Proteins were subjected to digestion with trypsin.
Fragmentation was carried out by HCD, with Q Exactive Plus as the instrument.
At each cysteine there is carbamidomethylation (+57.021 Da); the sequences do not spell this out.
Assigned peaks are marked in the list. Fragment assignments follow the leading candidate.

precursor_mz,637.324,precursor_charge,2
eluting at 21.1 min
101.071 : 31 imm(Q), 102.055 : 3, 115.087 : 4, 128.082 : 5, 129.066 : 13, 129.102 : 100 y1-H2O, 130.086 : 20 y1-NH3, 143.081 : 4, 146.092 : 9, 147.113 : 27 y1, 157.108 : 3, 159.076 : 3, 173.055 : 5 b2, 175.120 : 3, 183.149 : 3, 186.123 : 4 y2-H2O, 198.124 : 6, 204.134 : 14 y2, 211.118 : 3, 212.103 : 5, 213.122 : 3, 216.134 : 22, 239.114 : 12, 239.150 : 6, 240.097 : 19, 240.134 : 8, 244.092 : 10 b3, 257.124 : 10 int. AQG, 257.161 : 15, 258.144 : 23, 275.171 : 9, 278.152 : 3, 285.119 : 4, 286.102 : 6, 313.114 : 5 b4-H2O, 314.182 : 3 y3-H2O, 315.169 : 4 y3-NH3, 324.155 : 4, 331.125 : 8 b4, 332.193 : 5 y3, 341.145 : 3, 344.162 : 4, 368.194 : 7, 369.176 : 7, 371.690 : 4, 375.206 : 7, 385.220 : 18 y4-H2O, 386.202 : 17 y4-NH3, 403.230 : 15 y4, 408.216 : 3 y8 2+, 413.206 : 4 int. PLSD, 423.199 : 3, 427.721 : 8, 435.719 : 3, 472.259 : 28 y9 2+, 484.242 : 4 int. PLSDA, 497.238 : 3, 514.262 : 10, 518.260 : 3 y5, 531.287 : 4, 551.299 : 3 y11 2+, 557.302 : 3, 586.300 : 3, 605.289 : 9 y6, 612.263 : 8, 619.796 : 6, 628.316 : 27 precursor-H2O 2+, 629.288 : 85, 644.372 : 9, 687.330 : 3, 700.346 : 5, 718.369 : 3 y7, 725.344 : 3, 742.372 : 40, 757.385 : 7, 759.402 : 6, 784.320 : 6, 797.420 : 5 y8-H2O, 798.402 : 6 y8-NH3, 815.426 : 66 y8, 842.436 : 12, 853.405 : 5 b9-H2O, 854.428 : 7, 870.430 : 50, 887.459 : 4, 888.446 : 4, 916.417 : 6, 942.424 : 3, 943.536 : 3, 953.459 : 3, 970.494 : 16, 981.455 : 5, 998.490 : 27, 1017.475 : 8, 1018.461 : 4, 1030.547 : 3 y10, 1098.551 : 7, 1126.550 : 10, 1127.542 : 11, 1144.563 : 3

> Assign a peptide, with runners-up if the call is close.
GDASKPLSDAQGK
Reliability: near certain, 99%
Close rivals: none close